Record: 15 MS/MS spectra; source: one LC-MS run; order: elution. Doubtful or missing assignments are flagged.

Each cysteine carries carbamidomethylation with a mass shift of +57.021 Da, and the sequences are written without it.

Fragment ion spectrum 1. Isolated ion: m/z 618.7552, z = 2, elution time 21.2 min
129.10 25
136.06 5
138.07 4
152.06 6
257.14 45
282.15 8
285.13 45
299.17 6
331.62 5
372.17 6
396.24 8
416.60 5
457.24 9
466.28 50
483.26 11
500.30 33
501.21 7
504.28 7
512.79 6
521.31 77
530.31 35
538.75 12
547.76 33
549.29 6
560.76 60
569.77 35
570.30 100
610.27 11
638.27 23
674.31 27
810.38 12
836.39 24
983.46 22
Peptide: HFSEHPSTS[+79.9663]K
Confidence: 50%
Lower-ranked matches: HFSEHPS[+79.9663]TSK - 30%; HFSEHPST[+79.9663]SK - 10%
Peak assignments for the first candidate:
129.10 25 y1-H2O
136.06 5 unassigned
138.07 4 unassigned
152.06 6 unassigned
257.14 45 a2
282.15 8 unassigned
285.13 45 b2
299.17 6 unassigned
331.62 5 unassigned
372.17 6 b3
396.24 8 unassigned
416.60 5 unassigned
457.24 9 unassigned
466.28 50 unassigned
483.26 11 unassigned
500.30 33 unassigned
501.21 7 b4
504.28 7 unassigned
512.79 6 unassigned
521.31 77 unassigned
530.31 35 unassigned
538.75 12 unassigned
547.76 33 unassigned
549.29 6 unassigned
560.76 60 unassigned
569.77 35 parent-H3PO4^2+
570.30 100 unassigned
610.27 11 a5
638.27 23 b5
674.31 27 unassigned
810.38 12 unassigned
836.39 24 unassigned
983.46 22 unassigned

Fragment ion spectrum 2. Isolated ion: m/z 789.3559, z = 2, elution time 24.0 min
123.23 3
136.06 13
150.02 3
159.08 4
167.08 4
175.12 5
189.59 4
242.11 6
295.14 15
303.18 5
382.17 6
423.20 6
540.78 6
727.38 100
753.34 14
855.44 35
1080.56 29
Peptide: SATAS[+79.9663]PQQPQAQQR
Confidence: 75%
Lower-ranked matches: SAT[+79.9663]ASPQQPQAQQR - 15%
Peak assignments for the first candidate:
123.23 3 unassigned
136.06 13 unassigned
150.02 3 unassigned
159.08 4 b2
167.08 4 unassigned
175.12 5 y1
189.59 4 unassigned
242.11 6 b3-H2O
295.14 15 unassigned
303.18 5 y2
382.17 6 unassigned
423.20 6 unassigned
540.78 6 y9^2+
727.38 100 y6
753.34 14 b8-H3PO4
855.44 35 y7
1080.56 29 y9

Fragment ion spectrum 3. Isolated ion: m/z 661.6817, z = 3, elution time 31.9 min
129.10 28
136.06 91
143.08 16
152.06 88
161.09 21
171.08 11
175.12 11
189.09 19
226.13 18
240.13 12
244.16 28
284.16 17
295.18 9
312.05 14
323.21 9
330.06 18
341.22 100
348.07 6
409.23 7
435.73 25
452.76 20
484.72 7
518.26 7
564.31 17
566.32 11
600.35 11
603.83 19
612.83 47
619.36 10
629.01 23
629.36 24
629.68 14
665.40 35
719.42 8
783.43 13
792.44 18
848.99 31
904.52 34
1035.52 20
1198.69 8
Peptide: STLEQKPS[+79.9663]KPAAPQVPPK
Confidence: 90%
Peak assignments:
129.10 28 y1-H2O
136.06 91 unassigned
143.08 16 internal AA
152.06 88 unassigned
161.09 21 a2
171.08 11 b2-H2O
175.12 11 unassigned
189.09 19 b2
226.13 18 unassigned
240.13 12 internal PAA
244.16 28 y2
284.16 17 b3-H2O
295.18 9 unassigned
312.05 14 unassigned
323.21 9 y3-H2O
330.06 18 unassigned
341.22 100 y3
348.07 6 unassigned
409.23 7 unassigned
435.73 25 unassigned
452.76 20 y9^2+
484.72 7 unassigned
518.26 7 unassigned
564.31 17 internal PAAPQV
566.32 11 unassigned
600.35 11 unassigned
603.83 19 unassigned
612.83 47 unassigned
619.36 10 unassigned
629.01 23 unassigned
629.36 24 unassigned
629.68 14 unassigned
665.40 35 y6
719.42 8 unassigned
783.43 13 unassigned
792.44 18 y15-H3PO4^2+
848.99 31 y16-H3PO4^2+
904.52 34 y9
1035.52 20 unassigned
1198.69 8 y12-H3PO4

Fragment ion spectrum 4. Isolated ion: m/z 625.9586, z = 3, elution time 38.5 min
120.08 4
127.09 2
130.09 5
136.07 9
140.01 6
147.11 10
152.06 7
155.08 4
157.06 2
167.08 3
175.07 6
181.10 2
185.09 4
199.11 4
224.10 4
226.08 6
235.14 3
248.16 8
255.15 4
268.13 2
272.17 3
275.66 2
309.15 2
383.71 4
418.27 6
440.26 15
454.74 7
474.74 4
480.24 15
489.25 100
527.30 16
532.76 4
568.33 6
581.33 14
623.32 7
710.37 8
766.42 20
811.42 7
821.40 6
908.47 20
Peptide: GPASTPTYS[+79.9663]PAPTQPAPR
Confidence: 55%
Lower-ranked matches: GPAST[+79.9663]PTYSPAPTQPAPR - 15%; GPASTPTY[+79.9663]SPAPTQPAPR - 10%; GPAS[+79.9663]TPTYSPAPTQPAPR - 5%
Peak assignments for the first candidate:
120.08 4 unassigned
127.09 2 a2
130.09 5 unassigned
136.07 9 unassigned
140.01 6 unassigned
147.11 10 unassigned
152.06 7 unassigned
155.08 4 b2
157.06 2 unassigned
167.08 3 unassigned
175.07 6 unassigned
181.10 2 unassigned
185.09 4 unassigned
199.11 4 unassigned
224.10 4 unassigned
226.08 6 unassigned
235.14 3 unassigned
248.16 8 unassigned
255.15 4 y2-NH3
268.13 2 unassigned
272.17 3 y2
275.66 2 unassigned
309.15 2 unassigned
383.71 4 y7^2+
418.27 6 unassigned
440.26 15 y4
454.74 7 unassigned
474.74 4 unassigned
480.24 15 unassigned
489.25 100 unassigned
527.30 16 unassigned
532.76 4 unassigned
568.33 6 y5
581.33 14 unassigned
623.32 7 unassigned
710.37 8 unassigned
766.42 20 y7
811.42 7 unassigned
821.40 6 unassigned
908.47 20 unassigned

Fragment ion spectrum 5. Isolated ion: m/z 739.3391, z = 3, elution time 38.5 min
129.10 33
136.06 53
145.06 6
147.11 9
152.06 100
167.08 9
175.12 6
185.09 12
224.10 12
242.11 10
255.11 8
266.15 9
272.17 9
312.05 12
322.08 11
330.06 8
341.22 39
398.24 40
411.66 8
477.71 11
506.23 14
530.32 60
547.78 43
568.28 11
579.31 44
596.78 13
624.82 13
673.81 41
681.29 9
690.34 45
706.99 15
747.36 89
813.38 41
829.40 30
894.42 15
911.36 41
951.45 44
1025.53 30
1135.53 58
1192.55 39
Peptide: KASGS[+79.9663]GGGSAALGPSGFGPSGGSGTK
Confidence: 30%
Lower-ranked matches: KAS[+79.9663]GSGGGSAALGPSGFGPSGGSGTK - 30%; KASGSGGGS[+79.9663]AALGPSGFGPSGGSGTK - 30%
Peak assignments for the first candidate:
129.10 33 y1-H2O
136.06 53 unassigned
145.06 6 unassigned
147.11 9 y1
152.06 100 unassigned
167.08 9 unassigned
175.12 6 unassigned
185.09 12 unassigned
224.10 12 internal GPS-H2O
242.11 10 internal GPS
255.11 8 unassigned
266.15 9 unassigned
272.17 9 unassigned
312.05 12 unassigned
322.08 11 unassigned
330.06 8 unassigned
341.22 39 unassigned
398.24 40 unassigned
411.66 8 b10-H2O^2+
477.71 11 unassigned
506.23 14 unassigned
530.32 60 unassigned
547.78 43 unassigned
568.28 11 y13^2+
579.31 44 unassigned
596.78 13 y14^2+
624.82 13 unassigned
673.81 41 unassigned
681.29 9 unassigned
690.34 45 y8
706.99 15 unassigned
747.36 89 y9
813.38 41 b11-H3PO4
829.40 30 unassigned
894.42 15 y10
911.36 41 b11
951.45 44 y11
1025.53 30 unassigned
1135.53 58 y13
1192.55 39 y14

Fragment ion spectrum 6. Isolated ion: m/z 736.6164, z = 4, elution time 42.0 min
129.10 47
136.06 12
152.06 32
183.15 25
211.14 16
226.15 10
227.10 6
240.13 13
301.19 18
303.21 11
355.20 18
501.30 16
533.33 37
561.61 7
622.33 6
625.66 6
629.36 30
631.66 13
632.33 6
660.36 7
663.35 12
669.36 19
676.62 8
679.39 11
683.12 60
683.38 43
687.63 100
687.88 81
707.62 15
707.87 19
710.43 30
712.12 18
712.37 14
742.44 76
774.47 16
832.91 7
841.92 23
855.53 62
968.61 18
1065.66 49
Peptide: T[+79.9663]RTS[+79.9663]SSETEEKKPEKPLILQSLGPK
Confidence: 10%
Lower-ranked matches: T[+79.9663]RTSSS[+79.9663]ETEEKKPEKPLILQSLGPK - 10%; T[+79.9663]RTSS[+79.9663]SETEEKKPEKPLILQSLGPK - 10%; TRTSS[+79.9663]S[+79.9663]ETEEKKPEKPLILQSLGPK - 5%
Peak assignments for the first candidate:
129.10 47 y1-H2O
136.06 12 unassigned
152.06 32 unassigned
183.15 25 unassigned
211.14 16 unassigned
226.15 10 y2-H2O
227.10 6 unassigned
240.13 13 unassigned
301.19 18 y3
303.21 11 unassigned
355.20 18 internal KPE
501.30 16 y5
533.33 37 y10^2+
561.61 7 unassigned
622.33 6 unassigned
625.66 6 unassigned
629.36 30 y6
631.66 13 unassigned
632.33 6 unassigned
660.36 7 unassigned
663.35 12 unassigned
669.36 19 unassigned
676.62 8 unassigned
679.39 11 unassigned
683.12 60 unassigned
683.38 43 unassigned
687.63 100 unassigned
687.88 81 unassigned
707.62 15 unassigned
707.87 19 unassigned
710.43 30 y13^2+
712.12 18 parent-H3PO4^4+
712.37 14 parent-H3PO4^4+ M+1
742.44 76 y7
774.47 16 y14^2+
832.91 7 unassigned
841.92 23 unassigned
855.53 62 y8
968.61 18 y9
1065.66 49 y10

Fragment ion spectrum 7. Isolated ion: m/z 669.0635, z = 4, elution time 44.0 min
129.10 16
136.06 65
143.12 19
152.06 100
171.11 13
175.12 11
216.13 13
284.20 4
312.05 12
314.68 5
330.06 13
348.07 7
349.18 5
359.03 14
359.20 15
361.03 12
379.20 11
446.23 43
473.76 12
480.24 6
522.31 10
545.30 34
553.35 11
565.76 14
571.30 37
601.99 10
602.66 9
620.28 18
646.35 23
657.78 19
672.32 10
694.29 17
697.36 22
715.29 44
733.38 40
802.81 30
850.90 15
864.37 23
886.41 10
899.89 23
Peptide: SKS[+79.9663]FDYGNLSHAPVSGAAASTVSPSR
Confidence: 45%
Lower-ranked matches: SKSFDYGNLS[+79.9663]HAPVSGAAASTVSPSR - 30%; SKSFDY[+79.9663]GNLSHAPVSGAAASTVSPSR - 10%
Peak assignments for the first candidate:
129.10 16 unassigned
136.06 65 unassigned
143.12 19 unassigned
152.06 100 unassigned
171.11 13 unassigned
175.12 11 y1
216.13 13 b2
284.20 4 unassigned
312.05 12 unassigned
314.68 5 y6-H2O^2+
330.06 13 unassigned
348.07 7 unassigned
349.18 5 unassigned
359.03 14 unassigned
359.20 15 y3
361.03 12 unassigned
379.20 11 unassigned
446.23 43 y4
473.76 12 unassigned
480.24 6 unassigned
522.31 10 unassigned
545.30 34 y5
553.35 11 unassigned
565.76 14 unassigned
571.30 37 unassigned
601.99 10 unassigned
602.66 9 unassigned
620.28 18 unassigned
646.35 23 y6
657.78 19 unassigned
672.32 10 unassigned
694.29 17 b12^2+
697.36 22 unassigned
715.29 44 unassigned
733.38 40 y7
802.81 30 unassigned
850.90 15 b17-H3PO4^2+
864.37 23 b16^2+
886.41 10 b18-H3PO4^2+
899.89 23 b17^2+

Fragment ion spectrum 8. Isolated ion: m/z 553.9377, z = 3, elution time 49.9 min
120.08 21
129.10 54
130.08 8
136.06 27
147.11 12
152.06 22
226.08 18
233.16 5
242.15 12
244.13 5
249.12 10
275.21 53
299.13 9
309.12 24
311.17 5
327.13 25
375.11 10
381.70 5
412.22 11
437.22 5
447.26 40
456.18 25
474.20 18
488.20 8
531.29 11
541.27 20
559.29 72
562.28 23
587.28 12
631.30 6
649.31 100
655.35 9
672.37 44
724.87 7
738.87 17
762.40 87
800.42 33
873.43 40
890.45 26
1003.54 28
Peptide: LS[+79.9663]QTFLQLSDGDKK
Confidence: 80%
Lower-ranked matches: LSQT[+79.9663]FLQLSDGDKK - 20%
Peak assignments for the first candidate:
120.08 21 imm(F)
129.10 54 y1-H2O
130.08 8 unassigned
136.06 27 unassigned
147.11 12 y1
152.06 22 unassigned
226.08 18 unassigned
233.16 5 unassigned
242.15 12 internal LQ
244.13 5 internal DK
249.12 10 internal TF
275.21 53 y2
299.13 9 unassigned
309.12 24 unassigned
311.17 5 b3-H3PO4
327.13 25 unassigned
375.11 10 internal SDGD
381.70 5 y7^2+
412.22 11 b4-H3PO4
437.22 5 y8-NH3^2+
447.26 40 y4
456.18 25 unassigned
474.20 18 unassigned
488.20 8 unassigned
531.29 11 unassigned
541.27 20 unassigned
559.29 72 b5-H3PO4
562.28 23 y5
587.28 12 unassigned
631.30 6 y6-H2O
649.31 100 y6
655.35 9 unassigned
672.37 44 b6-H3PO4
724.87 7 y13-H3PO4^2+
738.87 17 unassigned
762.40 87 y7
800.42 33 b7-H3PO4
873.43 40 y8-NH3
890.45 26 y8
1003.54 28 y9

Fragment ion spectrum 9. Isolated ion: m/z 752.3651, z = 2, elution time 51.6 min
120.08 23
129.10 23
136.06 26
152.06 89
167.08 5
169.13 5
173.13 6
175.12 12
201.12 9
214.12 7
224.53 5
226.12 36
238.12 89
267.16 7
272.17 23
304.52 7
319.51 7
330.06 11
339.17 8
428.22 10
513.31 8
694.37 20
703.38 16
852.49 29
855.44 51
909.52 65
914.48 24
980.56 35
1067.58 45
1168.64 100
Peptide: S[+79.9663]PATSAGPELAGLPR
Confidence: 99%
Peak assignments:
120.08 23 unassigned
129.10 23 unassigned
136.06 26 unassigned
152.06 89 unassigned
167.08 5 b2-H3PO4
169.13 5 unassigned
173.13 6 unassigned
175.12 12 y1
201.12 9 unassigned
214.12 7 unassigned
224.53 5 unassigned
226.12 36 internal AGP
238.12 89 b3-H3PO4
267.16 7 unassigned
272.17 23 y2
304.52 7 unassigned
319.51 7 unassigned
330.06 11 unassigned
339.17 8 b4-H3PO4
428.22 10 unassigned
513.31 8 y5
694.37 20 unassigned
703.38 16 parent-H3PO4^2+
852.49 29 y8
855.44 51 unassigned
909.52 65 y9
914.48 24 unassigned
980.56 35 y10
1067.58 45 y11
1168.64 100 y12

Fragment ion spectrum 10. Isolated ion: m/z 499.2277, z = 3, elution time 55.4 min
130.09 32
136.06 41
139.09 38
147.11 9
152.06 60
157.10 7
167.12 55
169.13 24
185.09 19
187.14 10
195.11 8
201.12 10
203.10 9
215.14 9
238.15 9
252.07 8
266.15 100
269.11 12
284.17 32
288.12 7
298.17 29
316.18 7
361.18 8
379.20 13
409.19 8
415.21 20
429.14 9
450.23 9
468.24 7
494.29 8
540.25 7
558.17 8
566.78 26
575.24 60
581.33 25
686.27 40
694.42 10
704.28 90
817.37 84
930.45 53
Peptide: S[+79.9663]PVTTLLECMHK
Confidence: 99%
Peak assignments:
130.09 32 y1-NH3
136.06 41 unassigned
139.09 38 unassigned
147.11 9 y1
152.06 60 unassigned
157.10 7 unassigned
167.12 55 unassigned
169.13 24 unassigned
185.09 19 internal TT-H2O
187.14 10 internal TL-CO
195.11 8 unassigned
201.12 10 internal VT
203.10 9 internal TT
215.14 9 internal TL
238.15 9 unassigned
252.07 8 unassigned
266.15 100 b3-H3PO4
269.11 12 internal MH
284.17 32 y2
288.12 7 y4^2+
298.17 29 internal PVT
316.18 7 internal TTL
361.18 8 unassigned
379.20 13 unassigned
409.19 8 y6^2+
415.21 20 y3
429.14 9 internal CMH
450.23 9 unassigned
468.24 7 b5-H3PO4
494.29 8 unassigned
540.25 7 unassigned
558.17 8 internal ECMH
566.78 26 y9^2+
575.24 60 y4
581.33 25 b6-H3PO4
686.27 40 y5-H2O
694.42 10 b7-H3PO4
704.28 90 y5
817.37 84 y6
930.45 53 y7

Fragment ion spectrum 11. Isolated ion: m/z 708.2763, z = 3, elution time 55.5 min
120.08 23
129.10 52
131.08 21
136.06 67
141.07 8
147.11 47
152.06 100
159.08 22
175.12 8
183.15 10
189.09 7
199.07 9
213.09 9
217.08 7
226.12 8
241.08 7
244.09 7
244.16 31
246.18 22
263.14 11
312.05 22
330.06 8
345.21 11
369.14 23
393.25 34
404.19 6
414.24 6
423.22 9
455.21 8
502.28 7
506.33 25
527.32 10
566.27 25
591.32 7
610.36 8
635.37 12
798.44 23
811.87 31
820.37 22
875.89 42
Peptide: ASES[+79.9663]S[+79.9663]SEEKDDYEIFVK
Confidence: 30%
Lower-ranked matches: ASESS[+79.9663]S[+79.9663]EEKDDYEIFVK - 25%; ASES[+79.9663]SS[+79.9663]EEKDDYEIFVK - 20%
Peak assignments for the first candidate:
120.08 23 imm(F)
129.10 52 y1-H2O
131.08 21 a2
136.06 67 unassigned
141.07 8 b2-H2O
147.11 47 y1
152.06 100 unassigned
159.08 22 b2
175.12 8 unassigned
183.15 10 unassigned
189.09 7 unassigned
199.07 9 unassigned
213.09 9 unassigned
217.08 7 unassigned
226.12 8 unassigned
241.08 7 unassigned
244.09 7 unassigned
244.16 31 unassigned
246.18 22 y2
263.14 11 unassigned
312.05 22 unassigned
330.06 8 unassigned
345.21 11 unassigned
369.14 23 unassigned
393.25 34 y3
404.19 6 unassigned
414.24 6 unassigned
423.22 9 unassigned
455.21 8 unassigned
502.28 7 unassigned
506.33 25 y4
527.32 10 unassigned
566.27 25 unassigned
591.32 7 unassigned
610.36 8 unassigned
635.37 12 y5
798.44 23 y6
811.87 31 unassigned
820.37 22 unassigned
875.89 42 unassigned

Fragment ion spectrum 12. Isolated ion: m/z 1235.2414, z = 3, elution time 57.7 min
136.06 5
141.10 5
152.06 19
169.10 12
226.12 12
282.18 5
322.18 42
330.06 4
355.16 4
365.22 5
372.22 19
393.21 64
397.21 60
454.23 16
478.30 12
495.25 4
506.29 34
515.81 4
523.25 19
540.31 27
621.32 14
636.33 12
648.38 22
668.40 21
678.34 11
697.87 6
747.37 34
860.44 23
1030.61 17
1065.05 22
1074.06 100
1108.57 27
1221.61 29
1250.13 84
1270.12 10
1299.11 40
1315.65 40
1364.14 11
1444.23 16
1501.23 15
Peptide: [-17.0265]-QLPALDGSLMGPES[+79.9663]PPAQEEEAPVS[+79.9663]PHKKPAPQK
Confidence: 85%
Peak assignments:
136.06 5 unassigned
141.10 5 internal PA-CO
152.06 19 unassigned
169.10 12 internal PA
226.12 12 internal PQ
282.18 5 internal LPA
322.18 42 b3
330.06 4 unassigned
355.16 4 unassigned
365.22 5 a4
372.22 19 y3
393.21 64 b4
397.21 60 internal PALD
454.23 16 internal PALDG
478.30 12 a5
495.25 4 unassigned
506.29 34 b5
515.81 4 y9^2+
523.25 19 internal PPAQE
540.31 27 y5
621.32 14 b6
636.33 12 unassigned
648.38 22 y12-H3PO4^2+
668.40 21 y6
678.34 11 b7
697.87 6 unassigned
747.37 34 b8-H2O
860.44 23 b9-H2O
1030.61 17 y9
1065.05 22 unassigned
1074.06 100 y20-H3PO4^2+
1108.57 27 unassigned
1221.61 29 unassigned
1250.13 84 unassigned
1270.12 10 unassigned
1299.11 40 y24-H3PO4^2+
1315.65 40 unassigned
1364.14 11 unassigned
1444.23 16 unassigned
1501.23 15 unassigned

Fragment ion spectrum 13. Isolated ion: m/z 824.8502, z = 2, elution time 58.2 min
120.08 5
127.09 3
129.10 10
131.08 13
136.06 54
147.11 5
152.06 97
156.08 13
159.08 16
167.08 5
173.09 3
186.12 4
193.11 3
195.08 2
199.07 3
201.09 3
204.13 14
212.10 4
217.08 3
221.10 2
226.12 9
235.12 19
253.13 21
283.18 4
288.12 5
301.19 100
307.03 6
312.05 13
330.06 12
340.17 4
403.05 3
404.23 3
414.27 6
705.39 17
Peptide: SAESMS[+79.9663]DGVGSFLPGK
Confidence: 65%
Lower-ranked matches: SAES[+79.9663]MSDGVGSFLPGK - 20%
Peak assignments for the first candidate:
120.08 5 imm(F)
127.09 3 unassigned
129.10 10 y1-H2O
131.08 13 a2
136.06 54 unassigned
147.11 5 y1
152.06 97 unassigned
156.08 13 unassigned
159.08 16 b2
167.08 5 unassigned
173.09 3 unassigned
186.12 4 y2-H2O
193.11 3 unassigned
195.08 2 unassigned
199.07 3 unassigned
201.09 3 unassigned
204.13 14 y2
212.10 4 unassigned
217.08 3 unassigned
221.10 2 unassigned
226.12 9 unassigned
235.12 19 unassigned
253.13 21 unassigned
283.18 4 y3-H2O
288.12 5 b3
301.19 100 y3
307.03 6 unassigned
312.05 13 unassigned
330.06 12 unassigned
340.17 4 unassigned
403.05 3 unassigned
404.23 3 unassigned
414.27 6 y4
705.39 17 y7

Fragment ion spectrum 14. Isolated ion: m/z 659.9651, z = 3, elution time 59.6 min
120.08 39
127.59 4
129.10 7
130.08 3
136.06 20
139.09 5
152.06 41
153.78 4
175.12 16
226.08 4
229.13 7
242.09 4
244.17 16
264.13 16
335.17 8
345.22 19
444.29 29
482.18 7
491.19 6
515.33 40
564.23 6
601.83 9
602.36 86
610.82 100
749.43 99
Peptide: KPPAGS[+79.9663]KS[+79.9663]DSNFSNLIR
Confidence: 35%
Lower-ranked matches: KPPAGSKS[+79.9663]DS[+79.9663]NFSNLIR - 30%; KPPAGS[+79.9663]KSDS[+79.9663]NFSNLIR - 25%; S[+79.9663]PPACSSSSSSLFSAVVAR at M+1 - 5%
Peak assignments for the first candidate:
120.08 39 imm(F)
127.59 4 unassigned
129.10 7 unassigned
130.08 3 unassigned
136.06 20 unassigned
139.09 5 unassigned
152.06 41 unassigned
153.78 4 unassigned
175.12 16 y1
226.08 4 unassigned
229.13 7 unassigned
242.09 4 unassigned
244.17 16 unassigned
264.13 16 unassigned
335.17 8 unassigned
345.22 19 unassigned
444.29 29 unassigned
482.18 7 unassigned
491.19 6 unassigned
515.33 40 y4
564.23 6 unassigned
601.83 9 unassigned
602.36 86 y5
610.82 100 unassigned
749.43 99 y6

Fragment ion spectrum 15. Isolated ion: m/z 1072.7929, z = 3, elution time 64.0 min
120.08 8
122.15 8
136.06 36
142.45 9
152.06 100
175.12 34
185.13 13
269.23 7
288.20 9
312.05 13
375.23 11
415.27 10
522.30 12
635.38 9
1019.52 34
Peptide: ALVLDCHYPEDEVGQEDEAES[+79.9663]DIFSIR
Confidence: 85%
Peak assignments:
120.08 8 imm(F)
122.15 8 unassigned
136.06 36 unassigned
142.45 9 unassigned
152.06 100 unassigned
175.12 34 y1
185.13 13 b2
269.23 7 unassigned
288.20 9 y2
312.05 13 unassigned
375.23 11 y3
415.27 10 unassigned
522.30 12 y4
635.38 9 y5
1019.52 34 y9-H3PO4

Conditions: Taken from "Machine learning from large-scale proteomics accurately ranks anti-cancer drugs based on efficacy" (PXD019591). The sample was obtained from Homo sapiens. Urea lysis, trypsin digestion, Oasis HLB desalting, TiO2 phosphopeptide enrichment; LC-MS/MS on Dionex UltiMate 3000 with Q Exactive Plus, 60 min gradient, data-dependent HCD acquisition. Recorded for this sample: material: cancer cell line. Digestion: trypsin. For these measurements the instrument was Q Exactive Plus.